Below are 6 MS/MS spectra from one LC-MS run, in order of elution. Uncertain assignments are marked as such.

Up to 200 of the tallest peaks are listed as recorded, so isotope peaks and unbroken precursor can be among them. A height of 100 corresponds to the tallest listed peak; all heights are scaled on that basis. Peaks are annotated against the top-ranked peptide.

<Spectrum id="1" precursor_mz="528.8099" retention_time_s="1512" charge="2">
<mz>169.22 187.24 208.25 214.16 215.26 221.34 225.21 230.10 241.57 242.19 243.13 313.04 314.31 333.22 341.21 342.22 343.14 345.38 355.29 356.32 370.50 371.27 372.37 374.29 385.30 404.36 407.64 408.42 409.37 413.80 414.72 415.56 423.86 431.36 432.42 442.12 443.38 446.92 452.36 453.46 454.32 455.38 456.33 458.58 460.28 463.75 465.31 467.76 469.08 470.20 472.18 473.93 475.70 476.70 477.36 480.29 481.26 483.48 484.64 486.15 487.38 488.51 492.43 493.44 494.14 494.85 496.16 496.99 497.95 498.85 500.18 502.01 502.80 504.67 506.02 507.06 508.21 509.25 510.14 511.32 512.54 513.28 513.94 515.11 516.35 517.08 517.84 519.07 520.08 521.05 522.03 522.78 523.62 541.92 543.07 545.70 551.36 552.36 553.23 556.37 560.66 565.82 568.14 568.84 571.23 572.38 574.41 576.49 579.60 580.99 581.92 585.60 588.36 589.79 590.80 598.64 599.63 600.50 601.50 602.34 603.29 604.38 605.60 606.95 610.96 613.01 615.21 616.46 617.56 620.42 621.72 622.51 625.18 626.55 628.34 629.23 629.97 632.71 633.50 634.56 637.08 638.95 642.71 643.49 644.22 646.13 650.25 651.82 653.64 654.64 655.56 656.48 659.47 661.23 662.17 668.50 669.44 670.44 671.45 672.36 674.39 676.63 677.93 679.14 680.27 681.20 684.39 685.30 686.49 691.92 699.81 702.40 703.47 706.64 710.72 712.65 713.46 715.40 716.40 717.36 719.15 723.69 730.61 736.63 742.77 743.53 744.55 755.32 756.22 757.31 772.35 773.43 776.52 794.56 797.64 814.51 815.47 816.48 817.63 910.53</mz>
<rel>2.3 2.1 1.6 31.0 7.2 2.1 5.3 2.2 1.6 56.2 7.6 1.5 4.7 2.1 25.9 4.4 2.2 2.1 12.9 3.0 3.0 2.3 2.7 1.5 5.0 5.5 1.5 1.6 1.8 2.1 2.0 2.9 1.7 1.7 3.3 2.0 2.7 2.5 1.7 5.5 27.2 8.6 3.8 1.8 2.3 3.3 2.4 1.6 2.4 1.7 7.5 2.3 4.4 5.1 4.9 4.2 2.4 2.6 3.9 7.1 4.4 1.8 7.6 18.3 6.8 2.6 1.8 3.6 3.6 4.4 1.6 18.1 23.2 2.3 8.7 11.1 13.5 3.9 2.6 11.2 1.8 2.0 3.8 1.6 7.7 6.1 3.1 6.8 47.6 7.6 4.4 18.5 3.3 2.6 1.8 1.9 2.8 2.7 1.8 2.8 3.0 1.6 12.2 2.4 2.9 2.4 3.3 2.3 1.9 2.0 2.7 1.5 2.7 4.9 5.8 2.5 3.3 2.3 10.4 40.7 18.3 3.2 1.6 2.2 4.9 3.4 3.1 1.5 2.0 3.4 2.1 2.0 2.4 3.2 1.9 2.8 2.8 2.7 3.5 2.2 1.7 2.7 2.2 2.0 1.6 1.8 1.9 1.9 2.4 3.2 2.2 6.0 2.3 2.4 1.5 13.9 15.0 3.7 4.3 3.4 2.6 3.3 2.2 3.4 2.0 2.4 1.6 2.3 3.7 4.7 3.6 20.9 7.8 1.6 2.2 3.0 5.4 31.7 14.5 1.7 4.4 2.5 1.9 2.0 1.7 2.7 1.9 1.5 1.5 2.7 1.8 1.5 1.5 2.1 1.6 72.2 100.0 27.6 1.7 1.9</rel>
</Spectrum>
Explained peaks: -
Putative IDs: unassigned

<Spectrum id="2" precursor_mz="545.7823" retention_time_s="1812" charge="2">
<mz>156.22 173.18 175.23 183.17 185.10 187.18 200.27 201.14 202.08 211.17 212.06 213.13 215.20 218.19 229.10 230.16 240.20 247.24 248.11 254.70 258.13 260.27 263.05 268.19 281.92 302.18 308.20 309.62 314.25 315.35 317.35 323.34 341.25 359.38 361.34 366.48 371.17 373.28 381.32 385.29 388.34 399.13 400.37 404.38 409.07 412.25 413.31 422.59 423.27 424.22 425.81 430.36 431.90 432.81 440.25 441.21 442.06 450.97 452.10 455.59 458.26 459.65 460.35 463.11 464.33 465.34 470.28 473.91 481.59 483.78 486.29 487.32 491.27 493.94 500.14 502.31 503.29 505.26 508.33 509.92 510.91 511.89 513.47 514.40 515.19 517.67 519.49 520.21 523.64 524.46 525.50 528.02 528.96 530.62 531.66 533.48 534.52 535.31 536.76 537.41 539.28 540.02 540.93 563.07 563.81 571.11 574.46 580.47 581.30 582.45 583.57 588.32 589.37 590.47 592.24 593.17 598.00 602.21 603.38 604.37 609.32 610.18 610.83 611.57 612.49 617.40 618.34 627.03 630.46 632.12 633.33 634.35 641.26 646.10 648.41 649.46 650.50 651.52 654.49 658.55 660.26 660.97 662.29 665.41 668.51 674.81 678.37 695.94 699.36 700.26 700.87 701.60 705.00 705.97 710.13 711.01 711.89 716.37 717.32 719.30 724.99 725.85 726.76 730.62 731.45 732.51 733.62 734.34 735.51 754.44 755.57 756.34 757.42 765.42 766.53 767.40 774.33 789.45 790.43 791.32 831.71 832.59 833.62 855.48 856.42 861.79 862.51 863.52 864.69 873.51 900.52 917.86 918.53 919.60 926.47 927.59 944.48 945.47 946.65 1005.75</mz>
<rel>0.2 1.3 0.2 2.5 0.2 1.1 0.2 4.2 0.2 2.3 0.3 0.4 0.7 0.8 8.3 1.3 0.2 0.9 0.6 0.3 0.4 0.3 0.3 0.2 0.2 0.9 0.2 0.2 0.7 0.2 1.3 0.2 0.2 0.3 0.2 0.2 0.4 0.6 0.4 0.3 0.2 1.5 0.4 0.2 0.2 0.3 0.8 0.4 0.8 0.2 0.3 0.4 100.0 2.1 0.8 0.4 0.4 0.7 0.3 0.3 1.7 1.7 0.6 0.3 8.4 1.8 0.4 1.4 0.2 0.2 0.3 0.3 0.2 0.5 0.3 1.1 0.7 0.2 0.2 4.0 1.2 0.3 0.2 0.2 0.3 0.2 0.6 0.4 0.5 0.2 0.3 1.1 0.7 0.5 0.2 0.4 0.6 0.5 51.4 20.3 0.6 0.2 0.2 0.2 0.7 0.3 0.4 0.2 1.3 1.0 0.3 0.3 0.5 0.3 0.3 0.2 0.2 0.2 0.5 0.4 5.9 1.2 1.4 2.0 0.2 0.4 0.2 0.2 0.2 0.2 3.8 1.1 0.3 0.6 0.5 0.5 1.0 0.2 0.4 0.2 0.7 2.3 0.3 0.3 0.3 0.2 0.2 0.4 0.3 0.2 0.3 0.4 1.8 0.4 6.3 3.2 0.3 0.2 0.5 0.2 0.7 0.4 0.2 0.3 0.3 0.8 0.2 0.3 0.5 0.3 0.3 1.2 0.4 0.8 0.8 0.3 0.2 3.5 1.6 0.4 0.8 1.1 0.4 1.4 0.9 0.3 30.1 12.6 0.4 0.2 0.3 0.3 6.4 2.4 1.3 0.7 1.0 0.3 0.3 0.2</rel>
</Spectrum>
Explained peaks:
* 464.33 = y4
* 862.51 = y7
* 431.90 = y7^2
* 229.10 = b2
* 633.33 = y5-NH3
* 211.17 = b2-H2O
* 609.32 = b5-H2O
* 536.76 = precursor-H2O^2
* 465.34 = y4 M+1
* 610.18 = b5-H2O M+1
* 634.35 = y5-NH3 M+1
* 863.52 = y7 M+1
Putative IDs:
1. EVPDWFVAK	probable
PTMs: none | Precursor error: +0.5 ppm | Matched intensity: 61%

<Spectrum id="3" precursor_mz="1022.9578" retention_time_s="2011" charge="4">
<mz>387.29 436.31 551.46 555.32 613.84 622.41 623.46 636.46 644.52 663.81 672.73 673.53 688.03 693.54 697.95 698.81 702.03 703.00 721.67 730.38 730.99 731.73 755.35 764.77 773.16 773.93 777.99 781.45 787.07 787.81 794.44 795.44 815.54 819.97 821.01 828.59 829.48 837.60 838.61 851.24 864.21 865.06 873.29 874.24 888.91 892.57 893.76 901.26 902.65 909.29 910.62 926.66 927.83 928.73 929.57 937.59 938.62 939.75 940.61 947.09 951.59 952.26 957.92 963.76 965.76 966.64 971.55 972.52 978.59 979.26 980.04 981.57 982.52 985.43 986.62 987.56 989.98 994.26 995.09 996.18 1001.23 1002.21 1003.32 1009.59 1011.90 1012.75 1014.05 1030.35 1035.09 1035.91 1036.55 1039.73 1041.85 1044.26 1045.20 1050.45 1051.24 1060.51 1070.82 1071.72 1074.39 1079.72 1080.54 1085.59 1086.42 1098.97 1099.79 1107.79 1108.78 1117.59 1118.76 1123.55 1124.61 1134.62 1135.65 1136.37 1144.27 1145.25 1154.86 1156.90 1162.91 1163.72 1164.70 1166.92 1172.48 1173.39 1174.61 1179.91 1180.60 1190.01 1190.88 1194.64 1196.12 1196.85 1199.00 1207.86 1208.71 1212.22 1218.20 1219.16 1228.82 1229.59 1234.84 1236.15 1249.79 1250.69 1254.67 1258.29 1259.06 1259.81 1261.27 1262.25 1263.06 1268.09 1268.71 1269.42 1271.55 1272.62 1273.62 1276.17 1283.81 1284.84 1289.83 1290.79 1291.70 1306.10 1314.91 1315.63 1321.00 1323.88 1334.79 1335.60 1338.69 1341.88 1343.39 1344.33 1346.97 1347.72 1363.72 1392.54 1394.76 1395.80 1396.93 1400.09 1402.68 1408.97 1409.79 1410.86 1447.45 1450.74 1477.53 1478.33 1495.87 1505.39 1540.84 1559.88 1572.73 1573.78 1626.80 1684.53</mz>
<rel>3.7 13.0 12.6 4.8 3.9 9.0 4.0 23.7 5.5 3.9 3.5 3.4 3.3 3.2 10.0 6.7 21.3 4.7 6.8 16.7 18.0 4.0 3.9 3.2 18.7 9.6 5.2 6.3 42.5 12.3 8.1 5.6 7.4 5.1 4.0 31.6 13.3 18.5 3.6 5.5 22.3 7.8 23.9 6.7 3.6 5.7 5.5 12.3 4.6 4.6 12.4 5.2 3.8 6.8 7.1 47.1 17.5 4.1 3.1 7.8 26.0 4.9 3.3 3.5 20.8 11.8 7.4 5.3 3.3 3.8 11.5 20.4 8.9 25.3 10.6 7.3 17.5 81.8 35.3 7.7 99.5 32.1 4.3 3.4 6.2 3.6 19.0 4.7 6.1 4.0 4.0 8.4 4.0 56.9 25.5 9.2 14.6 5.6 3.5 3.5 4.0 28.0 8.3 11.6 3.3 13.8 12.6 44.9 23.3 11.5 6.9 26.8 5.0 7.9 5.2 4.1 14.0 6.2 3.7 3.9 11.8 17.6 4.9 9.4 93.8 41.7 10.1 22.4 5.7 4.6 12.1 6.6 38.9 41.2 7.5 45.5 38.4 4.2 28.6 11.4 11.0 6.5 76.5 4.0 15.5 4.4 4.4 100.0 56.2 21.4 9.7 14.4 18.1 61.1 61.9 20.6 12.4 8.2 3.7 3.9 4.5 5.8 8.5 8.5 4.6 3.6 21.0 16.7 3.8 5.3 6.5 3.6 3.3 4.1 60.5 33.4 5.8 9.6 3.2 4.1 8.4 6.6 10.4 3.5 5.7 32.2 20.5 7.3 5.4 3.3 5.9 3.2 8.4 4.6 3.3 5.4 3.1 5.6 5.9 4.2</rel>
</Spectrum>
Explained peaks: -
Putative IDs: not identified

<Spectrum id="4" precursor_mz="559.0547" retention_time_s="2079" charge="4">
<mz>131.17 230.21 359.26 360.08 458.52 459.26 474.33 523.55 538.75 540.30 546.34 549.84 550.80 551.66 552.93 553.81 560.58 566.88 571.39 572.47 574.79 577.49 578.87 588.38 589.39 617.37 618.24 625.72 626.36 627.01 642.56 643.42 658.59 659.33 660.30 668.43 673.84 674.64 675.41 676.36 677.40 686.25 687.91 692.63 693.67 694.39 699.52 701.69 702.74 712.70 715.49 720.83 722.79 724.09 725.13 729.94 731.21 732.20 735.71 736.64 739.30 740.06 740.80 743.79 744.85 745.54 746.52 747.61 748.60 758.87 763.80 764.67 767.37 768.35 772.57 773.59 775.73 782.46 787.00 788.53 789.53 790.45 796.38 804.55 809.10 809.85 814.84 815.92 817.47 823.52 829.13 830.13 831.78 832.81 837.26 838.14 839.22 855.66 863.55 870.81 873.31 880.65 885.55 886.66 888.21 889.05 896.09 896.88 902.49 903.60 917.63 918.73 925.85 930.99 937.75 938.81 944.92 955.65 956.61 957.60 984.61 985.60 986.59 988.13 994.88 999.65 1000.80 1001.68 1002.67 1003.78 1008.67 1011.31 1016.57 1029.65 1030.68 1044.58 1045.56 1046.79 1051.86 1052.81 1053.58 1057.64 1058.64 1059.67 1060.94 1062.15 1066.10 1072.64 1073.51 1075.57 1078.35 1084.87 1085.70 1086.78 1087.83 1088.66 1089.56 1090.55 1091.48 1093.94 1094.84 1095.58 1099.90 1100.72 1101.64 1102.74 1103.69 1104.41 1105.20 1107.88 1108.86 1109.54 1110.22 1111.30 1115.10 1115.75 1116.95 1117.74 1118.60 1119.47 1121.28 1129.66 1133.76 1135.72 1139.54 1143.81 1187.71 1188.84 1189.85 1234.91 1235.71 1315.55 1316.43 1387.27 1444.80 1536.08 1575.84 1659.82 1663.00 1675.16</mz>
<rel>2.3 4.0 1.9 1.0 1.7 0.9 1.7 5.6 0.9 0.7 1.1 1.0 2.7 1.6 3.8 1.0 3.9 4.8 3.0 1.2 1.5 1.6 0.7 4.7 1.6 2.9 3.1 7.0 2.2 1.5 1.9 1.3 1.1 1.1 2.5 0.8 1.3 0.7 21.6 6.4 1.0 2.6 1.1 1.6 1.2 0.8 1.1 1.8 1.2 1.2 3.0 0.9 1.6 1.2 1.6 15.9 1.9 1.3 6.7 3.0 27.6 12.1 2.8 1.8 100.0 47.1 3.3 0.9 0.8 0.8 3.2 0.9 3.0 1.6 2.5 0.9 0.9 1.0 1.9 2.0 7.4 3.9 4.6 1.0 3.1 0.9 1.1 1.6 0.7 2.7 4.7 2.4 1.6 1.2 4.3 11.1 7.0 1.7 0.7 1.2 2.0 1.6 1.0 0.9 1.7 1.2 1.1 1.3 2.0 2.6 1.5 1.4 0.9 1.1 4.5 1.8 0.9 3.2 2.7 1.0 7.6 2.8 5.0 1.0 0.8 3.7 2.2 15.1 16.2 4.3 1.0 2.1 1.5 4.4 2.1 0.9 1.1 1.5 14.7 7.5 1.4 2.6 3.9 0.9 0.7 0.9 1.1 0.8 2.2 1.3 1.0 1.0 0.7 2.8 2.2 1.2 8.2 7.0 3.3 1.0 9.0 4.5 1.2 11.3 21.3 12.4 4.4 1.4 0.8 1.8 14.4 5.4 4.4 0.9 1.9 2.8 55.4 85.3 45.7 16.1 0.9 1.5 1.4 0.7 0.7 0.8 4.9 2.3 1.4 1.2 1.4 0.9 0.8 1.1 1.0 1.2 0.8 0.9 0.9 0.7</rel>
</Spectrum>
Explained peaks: -
Putative IDs: unknown

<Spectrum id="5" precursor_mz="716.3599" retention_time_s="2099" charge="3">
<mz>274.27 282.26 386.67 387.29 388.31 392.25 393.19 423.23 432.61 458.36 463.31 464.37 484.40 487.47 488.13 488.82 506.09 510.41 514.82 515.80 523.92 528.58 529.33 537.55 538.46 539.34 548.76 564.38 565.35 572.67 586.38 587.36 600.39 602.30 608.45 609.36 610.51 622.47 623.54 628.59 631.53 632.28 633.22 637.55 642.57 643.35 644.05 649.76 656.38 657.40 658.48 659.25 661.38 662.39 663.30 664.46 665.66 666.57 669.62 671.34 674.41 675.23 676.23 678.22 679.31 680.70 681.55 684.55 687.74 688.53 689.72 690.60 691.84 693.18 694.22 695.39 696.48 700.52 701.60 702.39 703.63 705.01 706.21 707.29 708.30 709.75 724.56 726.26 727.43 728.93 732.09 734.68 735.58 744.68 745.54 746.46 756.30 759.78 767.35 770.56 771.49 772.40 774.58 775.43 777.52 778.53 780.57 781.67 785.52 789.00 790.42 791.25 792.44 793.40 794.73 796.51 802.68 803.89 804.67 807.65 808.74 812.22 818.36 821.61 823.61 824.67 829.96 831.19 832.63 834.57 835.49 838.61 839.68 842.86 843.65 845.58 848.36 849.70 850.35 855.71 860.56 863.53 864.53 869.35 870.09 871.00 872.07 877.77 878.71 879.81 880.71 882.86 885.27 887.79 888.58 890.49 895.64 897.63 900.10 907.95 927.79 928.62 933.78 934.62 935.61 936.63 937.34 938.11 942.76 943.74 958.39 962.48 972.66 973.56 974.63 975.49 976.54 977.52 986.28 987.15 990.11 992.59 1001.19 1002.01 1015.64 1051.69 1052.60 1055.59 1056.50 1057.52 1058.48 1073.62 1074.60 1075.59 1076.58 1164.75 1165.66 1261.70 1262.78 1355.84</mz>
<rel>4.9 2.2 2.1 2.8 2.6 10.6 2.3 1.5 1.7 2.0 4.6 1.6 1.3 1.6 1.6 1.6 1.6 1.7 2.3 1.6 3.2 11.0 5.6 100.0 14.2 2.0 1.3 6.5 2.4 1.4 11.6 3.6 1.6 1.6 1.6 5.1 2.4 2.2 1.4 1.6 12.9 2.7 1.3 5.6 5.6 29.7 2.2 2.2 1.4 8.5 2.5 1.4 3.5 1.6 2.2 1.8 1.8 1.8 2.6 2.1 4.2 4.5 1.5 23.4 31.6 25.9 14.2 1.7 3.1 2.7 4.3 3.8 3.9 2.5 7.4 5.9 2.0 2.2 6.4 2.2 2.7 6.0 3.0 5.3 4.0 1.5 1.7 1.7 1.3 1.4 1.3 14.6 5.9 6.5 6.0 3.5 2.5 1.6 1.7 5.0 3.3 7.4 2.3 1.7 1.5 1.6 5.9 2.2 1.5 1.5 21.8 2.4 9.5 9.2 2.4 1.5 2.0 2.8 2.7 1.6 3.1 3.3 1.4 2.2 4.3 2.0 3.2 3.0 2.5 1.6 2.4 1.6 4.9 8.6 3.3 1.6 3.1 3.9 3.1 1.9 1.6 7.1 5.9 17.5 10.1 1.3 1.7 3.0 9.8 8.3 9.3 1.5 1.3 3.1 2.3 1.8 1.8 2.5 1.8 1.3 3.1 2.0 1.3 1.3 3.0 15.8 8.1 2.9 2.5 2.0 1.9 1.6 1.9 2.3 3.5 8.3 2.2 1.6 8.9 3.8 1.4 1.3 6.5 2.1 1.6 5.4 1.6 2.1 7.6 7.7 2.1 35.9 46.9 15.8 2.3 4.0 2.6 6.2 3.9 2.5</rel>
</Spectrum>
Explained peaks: -
Putative IDs: unidentified

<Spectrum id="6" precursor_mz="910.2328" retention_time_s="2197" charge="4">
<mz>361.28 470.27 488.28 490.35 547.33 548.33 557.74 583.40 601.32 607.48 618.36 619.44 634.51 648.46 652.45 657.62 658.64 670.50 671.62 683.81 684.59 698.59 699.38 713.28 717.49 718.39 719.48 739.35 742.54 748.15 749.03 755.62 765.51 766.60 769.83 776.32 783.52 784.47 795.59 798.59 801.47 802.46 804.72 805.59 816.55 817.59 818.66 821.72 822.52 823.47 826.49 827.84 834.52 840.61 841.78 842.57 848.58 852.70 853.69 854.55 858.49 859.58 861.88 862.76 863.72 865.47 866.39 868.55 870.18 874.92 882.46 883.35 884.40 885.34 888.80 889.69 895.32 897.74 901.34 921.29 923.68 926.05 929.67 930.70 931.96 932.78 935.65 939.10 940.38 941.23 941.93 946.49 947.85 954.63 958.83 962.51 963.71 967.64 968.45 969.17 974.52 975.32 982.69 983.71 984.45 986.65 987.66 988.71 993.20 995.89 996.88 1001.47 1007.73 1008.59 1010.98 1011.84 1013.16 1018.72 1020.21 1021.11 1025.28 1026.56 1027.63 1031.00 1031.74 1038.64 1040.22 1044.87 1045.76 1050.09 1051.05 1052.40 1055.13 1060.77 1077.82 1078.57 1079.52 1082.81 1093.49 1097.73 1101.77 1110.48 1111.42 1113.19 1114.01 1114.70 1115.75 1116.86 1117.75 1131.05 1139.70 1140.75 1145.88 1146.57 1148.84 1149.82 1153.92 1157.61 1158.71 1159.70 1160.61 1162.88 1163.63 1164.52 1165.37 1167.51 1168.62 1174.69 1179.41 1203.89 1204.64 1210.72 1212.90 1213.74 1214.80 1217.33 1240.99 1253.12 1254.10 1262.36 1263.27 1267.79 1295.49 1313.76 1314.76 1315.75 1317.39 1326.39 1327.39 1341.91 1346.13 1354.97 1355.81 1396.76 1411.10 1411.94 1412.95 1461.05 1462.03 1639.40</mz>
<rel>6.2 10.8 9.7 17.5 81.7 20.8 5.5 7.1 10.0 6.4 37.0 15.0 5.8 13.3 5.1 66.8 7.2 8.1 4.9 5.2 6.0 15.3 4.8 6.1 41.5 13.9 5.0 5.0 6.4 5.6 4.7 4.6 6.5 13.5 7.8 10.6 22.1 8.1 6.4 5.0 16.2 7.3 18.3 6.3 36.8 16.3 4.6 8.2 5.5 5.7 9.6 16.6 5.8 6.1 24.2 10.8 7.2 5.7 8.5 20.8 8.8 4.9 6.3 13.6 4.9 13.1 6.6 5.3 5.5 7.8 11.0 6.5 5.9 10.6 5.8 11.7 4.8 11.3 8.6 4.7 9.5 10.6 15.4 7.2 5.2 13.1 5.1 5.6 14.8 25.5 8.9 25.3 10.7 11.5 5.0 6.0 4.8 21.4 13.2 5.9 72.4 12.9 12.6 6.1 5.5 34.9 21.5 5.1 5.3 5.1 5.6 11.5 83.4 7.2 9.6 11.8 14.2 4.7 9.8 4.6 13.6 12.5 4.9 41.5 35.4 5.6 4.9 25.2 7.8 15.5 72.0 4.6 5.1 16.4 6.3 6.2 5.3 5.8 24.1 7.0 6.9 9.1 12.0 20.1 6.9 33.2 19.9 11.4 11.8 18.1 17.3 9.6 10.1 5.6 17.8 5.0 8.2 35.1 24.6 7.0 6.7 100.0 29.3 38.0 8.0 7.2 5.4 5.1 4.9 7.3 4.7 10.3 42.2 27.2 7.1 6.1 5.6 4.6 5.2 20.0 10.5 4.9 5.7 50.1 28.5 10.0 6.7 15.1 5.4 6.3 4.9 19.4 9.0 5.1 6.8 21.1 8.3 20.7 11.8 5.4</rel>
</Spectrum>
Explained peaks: -
Putative IDs: not identified

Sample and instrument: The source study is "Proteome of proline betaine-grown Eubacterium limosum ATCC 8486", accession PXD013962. Taxon: Eubacterium limosum. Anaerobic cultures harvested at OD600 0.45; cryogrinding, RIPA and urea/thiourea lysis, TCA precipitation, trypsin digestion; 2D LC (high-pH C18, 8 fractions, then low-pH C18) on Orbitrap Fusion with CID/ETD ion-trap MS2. Experimental condition: strain: ATCC 8486; material: cells; medium: defined medium with 50 mM proline betaine; treatment: growth substrate proline betaine. The protease used was trypsin. Acquisition instrument: Orbitrap Fusion. Low-resolution MS/MS; allow 0.5 m/z on fragment masses.